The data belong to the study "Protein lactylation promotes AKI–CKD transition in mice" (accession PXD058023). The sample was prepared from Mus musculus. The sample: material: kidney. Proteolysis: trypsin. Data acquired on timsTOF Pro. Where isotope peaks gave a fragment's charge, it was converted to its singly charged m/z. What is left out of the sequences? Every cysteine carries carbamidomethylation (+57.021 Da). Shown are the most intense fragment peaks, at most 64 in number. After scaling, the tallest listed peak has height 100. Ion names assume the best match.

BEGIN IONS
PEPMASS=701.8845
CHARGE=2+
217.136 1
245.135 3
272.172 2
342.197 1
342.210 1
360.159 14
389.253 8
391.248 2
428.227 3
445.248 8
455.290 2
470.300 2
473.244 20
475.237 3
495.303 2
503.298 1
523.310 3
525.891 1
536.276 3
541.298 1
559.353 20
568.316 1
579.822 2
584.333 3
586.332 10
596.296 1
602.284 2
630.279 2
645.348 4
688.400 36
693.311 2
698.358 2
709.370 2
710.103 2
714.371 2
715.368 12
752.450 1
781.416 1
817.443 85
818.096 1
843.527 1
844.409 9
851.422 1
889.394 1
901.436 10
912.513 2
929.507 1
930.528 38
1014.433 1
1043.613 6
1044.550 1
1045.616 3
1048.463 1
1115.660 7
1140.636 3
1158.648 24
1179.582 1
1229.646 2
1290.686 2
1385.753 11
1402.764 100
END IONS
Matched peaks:
- 217.136: a2
- 245.135: b2
- 360.159: b3
- 389.253: y2
- 445.248: a4
- 473.244: b4
- 559.353: y4
- 568.316: b5-H2O
- 579.822: y9^2
- 586.332: b5
- 645.348: y10^2
- 688.400: y5
- 715.368: b6
- 817.443: y6
- 844.409: b7
- 901.436: b8
- 912.513: y7-H2O
- 930.528: y7
- 1043.613: y8
- 1140.636: y9-H2O
- 1158.648: y9
- 1402.764: precursor
Likeliest peptide: LMDLLEEGLK(hib)R (highly likely, 90%)
Mods: hydroxyisobutyrylation on K10
Formula: C61H107N15O20S
Monoisotopic mass: 1401.7538 Da
Precursor error: +0.5 ppm
Share of listed intensity explained: 83%
Neutral mass: 1401.754 Da